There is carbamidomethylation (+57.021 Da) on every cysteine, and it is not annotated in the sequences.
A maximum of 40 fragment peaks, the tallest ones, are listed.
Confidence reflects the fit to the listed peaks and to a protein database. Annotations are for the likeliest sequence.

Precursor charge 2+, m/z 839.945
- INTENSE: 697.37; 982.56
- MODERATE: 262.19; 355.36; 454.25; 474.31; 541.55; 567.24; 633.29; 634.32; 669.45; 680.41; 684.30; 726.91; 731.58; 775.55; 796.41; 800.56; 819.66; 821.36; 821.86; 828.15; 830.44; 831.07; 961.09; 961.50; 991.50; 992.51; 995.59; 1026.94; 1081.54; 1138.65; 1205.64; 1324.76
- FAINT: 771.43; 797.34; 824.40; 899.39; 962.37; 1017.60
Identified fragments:
y2 +SR: 262.19
y4 +PD: 474.31
y6 +PL: 684.30
y7 +S: 771.43
y9 +PN: 982.56
y10 +V: 1081.54
y11 +G: 1138.65
y12 +W: 1324.76
y13 2+ +Q: 726.91
b3 +LIQ: 355.36
b6 +WGV: 697.37
b9 +PNS: 995.59
b11 +PL: 1205.64
b6-NH3: 680.41
a6: 669.45
prec-H2O 2+: 831.07
Assignment: LIQWGVPNSPLPDSR (prob. 0.99)
PTMs: none; Monoisotopic mass: 1677.8839 Da; Share of listed intensity explained: 62%; Bond coverage: 9 of 14; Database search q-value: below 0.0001; Neutral mass: 1677.875 Da; Order not shown by the fragments: P7-N8, P10-L11, P12-D13, S14-R15

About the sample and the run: This one is from Prymnesium parvum. The sample: strain: 12B1; material: lyophilized cell pellet; extract: tryptic peptides (urea/SDS lysate). Digestion was done with trypsin. Instrument = Orbitrap Fusion; fragmentation = CID. Low-resolution MS/MS; allow 0.5 m/z on fragment masses.